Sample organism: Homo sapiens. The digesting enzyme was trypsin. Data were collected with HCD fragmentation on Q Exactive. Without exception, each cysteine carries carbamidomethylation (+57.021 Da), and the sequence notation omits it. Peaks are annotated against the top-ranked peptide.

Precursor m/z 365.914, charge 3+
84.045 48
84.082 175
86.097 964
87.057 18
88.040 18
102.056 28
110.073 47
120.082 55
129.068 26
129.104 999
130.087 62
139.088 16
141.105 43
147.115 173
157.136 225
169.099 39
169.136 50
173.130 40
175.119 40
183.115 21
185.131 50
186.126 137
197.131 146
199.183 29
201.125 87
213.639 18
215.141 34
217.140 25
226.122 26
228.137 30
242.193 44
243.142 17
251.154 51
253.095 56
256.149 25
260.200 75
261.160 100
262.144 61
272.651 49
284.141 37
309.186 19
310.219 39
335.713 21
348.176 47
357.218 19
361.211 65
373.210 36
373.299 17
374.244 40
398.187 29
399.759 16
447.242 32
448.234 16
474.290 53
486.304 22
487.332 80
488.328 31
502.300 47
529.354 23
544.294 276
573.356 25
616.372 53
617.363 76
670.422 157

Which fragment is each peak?
- 129.104: y1-H2O
- 86.097: immonium L/I
- 157.136: a2
- 84.082: immonium K-NH3
- 147.115: y1
- 670.422: y6
- 361.211: y3
- 130.087: y1-NH3
- 262.144: y2
- 474.290: y4
- 185.131: b2
- 573.356: y5
- 335.713: y6++
- 88.040: immonium D
- 399.759: y7++

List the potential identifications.
1. AIIKPVIVDK	firm